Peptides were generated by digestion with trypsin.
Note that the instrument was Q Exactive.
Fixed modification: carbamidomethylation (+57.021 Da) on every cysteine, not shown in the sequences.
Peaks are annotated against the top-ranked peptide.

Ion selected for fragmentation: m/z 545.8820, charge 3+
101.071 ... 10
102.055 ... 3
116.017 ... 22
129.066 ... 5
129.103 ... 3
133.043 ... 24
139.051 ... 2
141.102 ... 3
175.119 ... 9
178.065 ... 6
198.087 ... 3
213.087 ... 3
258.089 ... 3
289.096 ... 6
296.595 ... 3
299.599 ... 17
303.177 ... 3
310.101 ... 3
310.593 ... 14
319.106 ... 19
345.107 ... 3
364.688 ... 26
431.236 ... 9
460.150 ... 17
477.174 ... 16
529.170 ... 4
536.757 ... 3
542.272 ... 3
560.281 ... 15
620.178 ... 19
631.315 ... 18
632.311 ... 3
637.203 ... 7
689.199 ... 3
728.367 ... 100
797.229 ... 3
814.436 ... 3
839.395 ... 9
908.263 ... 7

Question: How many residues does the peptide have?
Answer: Residue count: 13.

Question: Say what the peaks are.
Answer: 175.119 = y1, 303.177 = y2, 431.236 = y3, 560.281 = y4, 631.315 = y5, 728.367 = y6, 364.688 = y6++, 258.089 = b2, 460.150 = b4, 620.178 = b5, 908.263 = b7, 542.272 = y4-H2O, 839.395 = y7-NH3, 289.096 = internal CQ, 101.071 = immonium Q, 102.055 = immonium E, 133.043 = immonium C(cam)

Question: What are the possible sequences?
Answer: PCSDCCQPAEQQR
Confidence: secure, 99%